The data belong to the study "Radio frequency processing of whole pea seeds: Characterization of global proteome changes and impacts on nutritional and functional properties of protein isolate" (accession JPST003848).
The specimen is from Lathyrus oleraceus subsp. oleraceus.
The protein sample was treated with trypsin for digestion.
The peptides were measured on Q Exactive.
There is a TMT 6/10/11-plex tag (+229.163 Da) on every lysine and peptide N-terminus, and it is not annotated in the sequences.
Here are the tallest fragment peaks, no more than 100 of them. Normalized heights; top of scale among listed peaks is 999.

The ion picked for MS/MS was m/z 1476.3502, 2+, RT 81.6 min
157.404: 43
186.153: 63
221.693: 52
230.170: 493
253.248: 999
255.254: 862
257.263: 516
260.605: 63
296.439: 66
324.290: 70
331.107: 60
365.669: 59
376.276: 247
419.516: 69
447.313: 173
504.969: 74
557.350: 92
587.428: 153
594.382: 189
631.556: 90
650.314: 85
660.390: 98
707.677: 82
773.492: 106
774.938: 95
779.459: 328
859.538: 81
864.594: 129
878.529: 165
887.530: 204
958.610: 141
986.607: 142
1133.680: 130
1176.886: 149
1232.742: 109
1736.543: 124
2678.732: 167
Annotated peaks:
376.276,y1
447.313,y2
594.382,y3
779.459,y5
878.529,y6
587.428,b1
773.492,b3
887.530,b4
986.607,b5
1133.680,b6
1232.742,b7
774.938,b11²⁺
859.538,a4
958.610,a5
230.170,whole tag
Peptide call: KGENVFVSAASGAVGQLVGQFAK (prob. 0.99)
Mods: only the fixed ones; Precursor error: +0.3 ppm; Bond coverage: 12 of 22; Stretches of unproven order: G2-E3, S8-S11, G12-L17, G19-Q20